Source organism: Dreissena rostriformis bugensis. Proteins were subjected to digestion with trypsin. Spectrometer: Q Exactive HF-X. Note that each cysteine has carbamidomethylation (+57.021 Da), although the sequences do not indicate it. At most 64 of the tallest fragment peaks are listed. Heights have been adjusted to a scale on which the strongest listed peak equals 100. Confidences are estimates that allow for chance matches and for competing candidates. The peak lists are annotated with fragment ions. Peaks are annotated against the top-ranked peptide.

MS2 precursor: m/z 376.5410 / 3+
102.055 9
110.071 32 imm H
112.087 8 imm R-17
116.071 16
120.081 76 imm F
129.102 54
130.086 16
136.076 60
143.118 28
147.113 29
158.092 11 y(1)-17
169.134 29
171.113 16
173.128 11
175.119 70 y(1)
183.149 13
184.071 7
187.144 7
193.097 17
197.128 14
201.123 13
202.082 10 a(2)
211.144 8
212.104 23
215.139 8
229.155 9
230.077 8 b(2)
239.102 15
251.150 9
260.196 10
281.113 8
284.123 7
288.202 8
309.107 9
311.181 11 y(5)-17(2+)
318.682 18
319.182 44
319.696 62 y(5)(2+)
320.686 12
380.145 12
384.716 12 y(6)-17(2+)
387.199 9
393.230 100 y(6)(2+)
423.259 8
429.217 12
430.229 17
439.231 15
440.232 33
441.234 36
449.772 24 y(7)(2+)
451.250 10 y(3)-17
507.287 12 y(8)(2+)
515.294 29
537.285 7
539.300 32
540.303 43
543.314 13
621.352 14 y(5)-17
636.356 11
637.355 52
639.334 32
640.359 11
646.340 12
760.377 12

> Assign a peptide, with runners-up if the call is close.
NDLFGLHRR [0.99]

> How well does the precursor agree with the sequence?
The error is +1.4 ppm relative to the theoretical m/z of 376.5405.

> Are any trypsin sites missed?
1 (after R8).